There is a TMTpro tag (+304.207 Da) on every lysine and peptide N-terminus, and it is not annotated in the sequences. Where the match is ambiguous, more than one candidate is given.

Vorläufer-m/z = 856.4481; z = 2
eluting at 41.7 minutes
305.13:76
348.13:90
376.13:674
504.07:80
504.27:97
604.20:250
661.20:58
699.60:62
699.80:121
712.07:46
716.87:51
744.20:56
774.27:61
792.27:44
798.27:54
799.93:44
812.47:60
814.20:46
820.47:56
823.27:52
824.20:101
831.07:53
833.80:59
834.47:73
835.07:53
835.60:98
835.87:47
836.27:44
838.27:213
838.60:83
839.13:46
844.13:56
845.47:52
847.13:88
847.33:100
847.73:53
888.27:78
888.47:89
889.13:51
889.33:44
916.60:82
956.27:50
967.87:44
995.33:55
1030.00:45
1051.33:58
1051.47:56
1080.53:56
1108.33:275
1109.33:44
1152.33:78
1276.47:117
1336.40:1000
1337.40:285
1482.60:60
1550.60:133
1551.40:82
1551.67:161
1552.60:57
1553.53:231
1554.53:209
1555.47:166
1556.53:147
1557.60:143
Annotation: 604.20 [y6], 774.27 [y8], 888.47 [y10], 1051.33 [y11], 1152.33 [y12], 1336.40 [y14], 376.13 [b1], 661.20 [b4], 824.20 [b5], 995.33 [b8], 1108.33 [b9], 1276.47 [b11], 814.20 [y9-17], 348.13 [a1], 847.33 [precursor-18^2], 1109.33 [b9 iso1], 1337.40 [y14 iso1]
Rank 1: APSTYGGGLS[Dehydrated]VSSSR
Confidence: very low
Could also be: APSTYGGGLSVS[Dehydrated]SSR (very low); APSTYGGGLSVSSS[Dehydrated]R (very low); APSTYGGGLSVSS[Dehydrated]SR (very low)
Positional isomers that this scan does not fully resolve.
Source protein: Keratin, type I cytoskeletal 14 (KRT14, P02533)
Protein positions: 42-56
Observed mass: 1710.882 Da

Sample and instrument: Organism of origin: Homo sapiens. Recorded for this sample: material: pluripotent stem cell chromatin; extract: anti-PCGF3+5 chromatin immunoprecipitation (RIME). Enzyme: trypsin. The instrument in this experiment was Orbitrap Fusion Lumos; ions were fragmented by CID. Expect fragment mass errors of up to 0.5 m/z.